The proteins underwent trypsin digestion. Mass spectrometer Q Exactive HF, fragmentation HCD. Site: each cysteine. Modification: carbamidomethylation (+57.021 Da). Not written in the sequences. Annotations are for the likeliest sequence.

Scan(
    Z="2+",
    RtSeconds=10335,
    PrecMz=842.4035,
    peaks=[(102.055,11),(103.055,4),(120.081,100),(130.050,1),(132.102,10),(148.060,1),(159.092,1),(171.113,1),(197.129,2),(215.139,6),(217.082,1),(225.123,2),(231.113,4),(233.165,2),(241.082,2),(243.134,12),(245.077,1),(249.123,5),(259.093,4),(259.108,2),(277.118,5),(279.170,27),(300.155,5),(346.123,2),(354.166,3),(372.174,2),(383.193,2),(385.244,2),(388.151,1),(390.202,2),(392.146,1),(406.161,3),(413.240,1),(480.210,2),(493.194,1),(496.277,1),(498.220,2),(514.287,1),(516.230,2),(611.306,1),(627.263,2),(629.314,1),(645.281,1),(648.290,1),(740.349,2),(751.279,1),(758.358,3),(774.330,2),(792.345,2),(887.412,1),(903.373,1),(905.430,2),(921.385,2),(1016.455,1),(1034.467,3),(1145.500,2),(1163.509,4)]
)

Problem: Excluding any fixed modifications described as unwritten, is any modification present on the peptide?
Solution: The answer is no.

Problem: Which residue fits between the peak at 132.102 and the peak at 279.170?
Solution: Subtraction gives 147.068, which matches the residue mass of phenylalanine (F) (147.068).

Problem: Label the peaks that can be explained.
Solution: y1 +L = 132.102; y2 +F = 279.170; b2 +LE = 243.134; b3 +G = 300.155; b4 +L = 413.240; b5 +T = 514.287; b6 +D = 629.314; b7 +E = 758.358; b8 +F = 905.430; b9 +E = 1034.467; b10 +E = 1163.509; y3-H2O = 390.202; b2-H2O = 225.123; b5-H2O = 496.277; b6-H2O = 611.306; b7-H2O = 740.349; b8-H2O = 887.412; b9-H2O = 1016.455; b10-H2O = 1145.500; a2 = 215.139; a4 = 385.244; internal-GL = 171.113; internal-TD = 217.082; internal-EE-H2O = 241.082; internal-DE = 245.077; internal-EF-CO = 249.123; internal-EE = 259.093; internal-EF-H2O = 259.108; internal-EF = 277.118; internal-TDE = 346.123; internal-EEL-H2O = 354.166; internal-EEL = 372.174; internal-EFE-H2O = 388.151; internal-DEF = 392.146; internal-EFE = 406.161; internal-TDEF = 493.194; E immonium = 102.055; F immonium = 120.081

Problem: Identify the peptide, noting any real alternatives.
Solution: {"LEGLTDEFEELEFL": "99%"}

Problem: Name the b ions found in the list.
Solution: b2, b3, b4, b5, b6, b7, b8, b9 and b10.

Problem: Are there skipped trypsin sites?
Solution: It has none.